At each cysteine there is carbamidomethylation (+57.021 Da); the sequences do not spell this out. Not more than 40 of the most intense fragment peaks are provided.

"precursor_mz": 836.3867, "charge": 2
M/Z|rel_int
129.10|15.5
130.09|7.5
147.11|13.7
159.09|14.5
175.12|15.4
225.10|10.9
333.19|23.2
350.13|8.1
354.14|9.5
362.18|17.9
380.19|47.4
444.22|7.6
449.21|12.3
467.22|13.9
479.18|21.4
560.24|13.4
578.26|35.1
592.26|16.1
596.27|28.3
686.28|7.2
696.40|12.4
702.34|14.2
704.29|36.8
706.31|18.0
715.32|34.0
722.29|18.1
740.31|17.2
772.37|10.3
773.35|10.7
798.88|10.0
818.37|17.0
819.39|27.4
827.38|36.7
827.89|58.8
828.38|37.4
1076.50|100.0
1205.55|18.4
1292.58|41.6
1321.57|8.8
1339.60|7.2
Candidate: ELHSEPSSNETQWK
Confidence: high, 90%
Chemical formula: C71H106N20O27
Calculated mass: 1670.7536 Da
Precursor mass error: +3.1 ppm
Backbone bonds with an ion: 6 of 13
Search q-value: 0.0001
Source protein: Protein FAM204A (FAM204A, Q9H8W3)
Protein positions: 115-128
Taxon: Homo sapiens
Precursor neutral mass: 1670.759 Da
Order not shown by the fragments: E1-L2, P6-Q12
Peak labels: 147.11 = y1 +K | 333.19 = y2 +W | 1076.50 = y9 | 1205.55 = y10 +E | 1292.58 = y11 +S | 715.32 = y12^2 +H | 380.19 = b3 +ELH | 467.22 = b4 +S | 596.27 = b5 +E | 129.10 = y1-18 | 130.09 = y1-17 | 444.22 = y3-17 | 706.31 = y12-18^2 | 362.18 = b3-18 | 449.21 = b4-18 | 578.26 = b5-18 | 1321.57 = b12-18 | 827.38 = prec-18^2 | 225.10 = int. HS | 354.14 = int. HSE | 159.09 = W immonium | 827.89 = prec-18^2 iso1

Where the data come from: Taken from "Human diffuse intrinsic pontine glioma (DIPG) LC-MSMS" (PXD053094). The sample was sourced from Homo sapiens. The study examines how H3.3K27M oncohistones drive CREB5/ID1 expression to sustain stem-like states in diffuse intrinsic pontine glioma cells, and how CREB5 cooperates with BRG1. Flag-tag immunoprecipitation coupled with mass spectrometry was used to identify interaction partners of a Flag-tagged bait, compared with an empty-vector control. Recorded for this sample: material: anti-Flag immunoprecipitate from whole-cell lysate; extract: Flag affinity pull-down, SDS-PAGE gel bands. Peptides were produced with trypsin as the protease. Acquisition details: instrument Q Exactive HF, fragmentation HCD.